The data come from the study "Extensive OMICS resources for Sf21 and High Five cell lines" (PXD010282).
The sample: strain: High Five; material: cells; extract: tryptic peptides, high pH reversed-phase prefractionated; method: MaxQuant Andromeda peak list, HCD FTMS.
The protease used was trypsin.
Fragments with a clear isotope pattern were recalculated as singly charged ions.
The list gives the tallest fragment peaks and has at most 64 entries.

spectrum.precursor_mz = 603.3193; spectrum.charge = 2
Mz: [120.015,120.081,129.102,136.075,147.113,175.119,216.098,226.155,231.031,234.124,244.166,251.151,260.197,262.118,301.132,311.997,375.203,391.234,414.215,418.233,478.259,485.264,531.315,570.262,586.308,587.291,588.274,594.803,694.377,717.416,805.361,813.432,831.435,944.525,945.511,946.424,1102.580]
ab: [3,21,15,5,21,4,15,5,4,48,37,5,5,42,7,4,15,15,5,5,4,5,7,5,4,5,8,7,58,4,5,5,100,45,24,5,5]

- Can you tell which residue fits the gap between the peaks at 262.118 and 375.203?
  A residue mass of 113.084, that of leucine or isoleucine (L/I), matches the observed gap of 113.085.

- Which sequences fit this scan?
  {"NFLHYISSPK": 0.99}

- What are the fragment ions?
  147.113,y1
244.166,y2
418.233,y4
531.315,y5
694.377,y6
831.435,y7
944.525,y8
262.118,b2
375.203,b3
129.102,y1-H2O
226.155,y2-H2O
813.432,y7-H2O
234.124,a2
594.803,prec-NH3++
251.151,LH internal
301.132,HY internal
414.215,LHY internal
120.081,immonium F
136.075,immonium Y

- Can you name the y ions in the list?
  y1, y2, y4, y5, y6, y7 and y8.

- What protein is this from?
  Large ribosomal subunit protein mL53 (LOC113502236, A0A7E5WFQ7, Trichoplusia ni), residues 50 to 59.

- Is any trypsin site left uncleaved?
  No, none.